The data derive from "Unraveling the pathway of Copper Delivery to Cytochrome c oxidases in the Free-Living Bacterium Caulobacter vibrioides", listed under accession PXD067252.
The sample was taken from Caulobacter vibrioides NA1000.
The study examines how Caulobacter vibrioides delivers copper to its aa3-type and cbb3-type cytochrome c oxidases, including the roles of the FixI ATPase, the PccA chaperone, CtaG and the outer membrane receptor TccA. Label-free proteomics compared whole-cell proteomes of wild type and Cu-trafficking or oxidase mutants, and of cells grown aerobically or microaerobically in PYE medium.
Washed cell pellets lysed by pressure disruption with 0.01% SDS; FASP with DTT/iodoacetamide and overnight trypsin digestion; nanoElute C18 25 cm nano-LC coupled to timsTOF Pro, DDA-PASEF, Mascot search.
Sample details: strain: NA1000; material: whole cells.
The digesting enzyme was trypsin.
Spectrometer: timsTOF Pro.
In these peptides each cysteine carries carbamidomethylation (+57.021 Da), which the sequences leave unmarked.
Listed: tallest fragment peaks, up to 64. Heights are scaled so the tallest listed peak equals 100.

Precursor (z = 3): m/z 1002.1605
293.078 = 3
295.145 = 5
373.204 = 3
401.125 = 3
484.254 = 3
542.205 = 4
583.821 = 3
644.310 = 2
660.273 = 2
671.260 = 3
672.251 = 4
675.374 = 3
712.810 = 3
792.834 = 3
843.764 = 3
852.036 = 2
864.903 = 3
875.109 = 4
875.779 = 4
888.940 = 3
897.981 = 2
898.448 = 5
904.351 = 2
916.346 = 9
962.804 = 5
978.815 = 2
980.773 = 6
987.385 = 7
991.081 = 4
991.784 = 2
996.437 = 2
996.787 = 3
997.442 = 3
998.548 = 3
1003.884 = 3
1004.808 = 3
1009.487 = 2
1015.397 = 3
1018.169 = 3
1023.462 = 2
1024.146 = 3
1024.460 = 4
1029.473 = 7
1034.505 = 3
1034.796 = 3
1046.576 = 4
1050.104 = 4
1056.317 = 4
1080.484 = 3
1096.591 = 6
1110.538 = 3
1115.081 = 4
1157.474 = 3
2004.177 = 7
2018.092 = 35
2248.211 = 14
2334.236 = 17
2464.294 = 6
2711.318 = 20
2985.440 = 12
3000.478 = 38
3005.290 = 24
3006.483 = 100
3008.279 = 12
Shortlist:
1) FFSCESGTAPGATVGWAIGPVPTGEGKPAR, low, 60%
2) anything else, low, 40%
Observed mass: 3003.460 Da
Annotation: 2018.092: y21, 2334.236: y25, 916.346: b8, 987.385: b9, 295.145: b2, 542.205: b4, 1115.081: y24-H2O++, 875.109: y27+++, 675.374: y14++, 671.260: b5